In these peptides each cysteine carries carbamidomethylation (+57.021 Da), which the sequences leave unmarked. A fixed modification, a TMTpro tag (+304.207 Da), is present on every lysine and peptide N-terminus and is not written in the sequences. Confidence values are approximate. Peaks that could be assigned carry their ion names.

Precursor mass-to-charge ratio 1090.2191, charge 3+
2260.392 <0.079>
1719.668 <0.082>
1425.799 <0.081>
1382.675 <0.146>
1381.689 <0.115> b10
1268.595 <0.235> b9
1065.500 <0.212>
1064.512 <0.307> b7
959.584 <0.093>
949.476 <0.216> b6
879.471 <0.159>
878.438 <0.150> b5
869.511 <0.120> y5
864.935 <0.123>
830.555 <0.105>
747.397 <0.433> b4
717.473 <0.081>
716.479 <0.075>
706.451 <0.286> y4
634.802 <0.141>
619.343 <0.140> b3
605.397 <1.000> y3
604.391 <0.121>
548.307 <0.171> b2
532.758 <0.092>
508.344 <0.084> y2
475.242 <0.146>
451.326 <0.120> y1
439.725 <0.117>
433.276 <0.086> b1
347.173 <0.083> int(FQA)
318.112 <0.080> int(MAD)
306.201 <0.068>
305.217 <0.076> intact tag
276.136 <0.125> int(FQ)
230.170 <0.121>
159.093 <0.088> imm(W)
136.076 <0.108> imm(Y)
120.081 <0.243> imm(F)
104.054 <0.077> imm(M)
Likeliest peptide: QDAQMADFGIFQAWAEASGAYTPGK, confident, 99%
Modifications: only the fixed ones
Formula: C135[13C]14H220N32[15N]4O44S
Monoisotopic mass: 3267.6156 Da
Error: +6.1 ppm
Intensity explained: 68%
Cleavages seen: 14 of 24
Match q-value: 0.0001
Source protein: Interferon regulatory factor 3 (Irf3, P70671)
Residues: 44-68
Precursor neutral mass: 3267.635 Da
Residues whose order the peaks leave open: F8-G9, F11-A20

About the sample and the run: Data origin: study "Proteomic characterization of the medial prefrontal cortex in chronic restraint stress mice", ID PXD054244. The sample is from Mus musculus. Enzyme used for proteolysis: trypsin. MS instrument: Orbitrap Fusion Lumos.